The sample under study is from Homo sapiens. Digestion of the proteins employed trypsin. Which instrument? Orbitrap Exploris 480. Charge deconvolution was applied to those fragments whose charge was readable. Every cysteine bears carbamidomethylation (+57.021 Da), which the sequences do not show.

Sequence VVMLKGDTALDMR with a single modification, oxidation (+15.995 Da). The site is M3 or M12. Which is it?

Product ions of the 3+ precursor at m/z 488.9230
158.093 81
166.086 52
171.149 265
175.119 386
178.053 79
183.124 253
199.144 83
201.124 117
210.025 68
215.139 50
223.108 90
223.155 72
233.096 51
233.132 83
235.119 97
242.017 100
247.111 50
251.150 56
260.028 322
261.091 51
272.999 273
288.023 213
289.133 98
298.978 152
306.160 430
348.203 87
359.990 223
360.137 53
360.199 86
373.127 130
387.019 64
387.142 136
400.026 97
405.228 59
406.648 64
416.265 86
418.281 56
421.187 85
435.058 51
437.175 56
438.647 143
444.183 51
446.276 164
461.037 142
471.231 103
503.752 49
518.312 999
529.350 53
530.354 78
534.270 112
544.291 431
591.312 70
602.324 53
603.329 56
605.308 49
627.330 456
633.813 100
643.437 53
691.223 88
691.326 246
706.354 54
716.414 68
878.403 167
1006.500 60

It sits on M3: VVM[+15.9949]LKGDTALDMR. M3 fits y2 at 306.160, y4 at 534.270 and y8 at 878.403; the alternative, M12, fails to.

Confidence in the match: confident, 99%
Assigned peaks: y1-NH3 at 158.09, a2 at 171.15, y1 at 175.12, b2 at 199.14, y2-NH3 at 289.13, y2 at 306.16, y3 at 421.19, y9++ at 503.75, y4 at 534.27, y5 at 605.31, y11++ at 633.81, y6 at 706.35, y8 at 878.40, y9 at 1006.50